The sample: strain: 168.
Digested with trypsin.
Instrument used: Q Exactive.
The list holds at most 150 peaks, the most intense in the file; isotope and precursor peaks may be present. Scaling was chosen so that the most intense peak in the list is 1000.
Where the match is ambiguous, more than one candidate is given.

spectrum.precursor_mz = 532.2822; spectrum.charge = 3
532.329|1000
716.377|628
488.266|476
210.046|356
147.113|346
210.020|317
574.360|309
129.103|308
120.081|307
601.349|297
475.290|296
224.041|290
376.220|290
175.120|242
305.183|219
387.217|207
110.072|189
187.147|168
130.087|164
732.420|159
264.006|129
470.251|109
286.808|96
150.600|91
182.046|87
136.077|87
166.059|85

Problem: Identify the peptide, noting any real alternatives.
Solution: RVMTLDM(ox)GTVVAGTK 0.99

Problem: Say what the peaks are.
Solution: 129.103 [y1-H2O] | 130.087 [y1-NH3] | 147.113 [y1] | 305.183 [y3] | 376.220 [y4] | 387.217 [b3] | 470.251 [b4-H2O] | 475.290 [y5] | 488.266 [b4] | 574.360 [y6] | 601.349 [b5] | 716.377 [b6] | 732.420 [y8]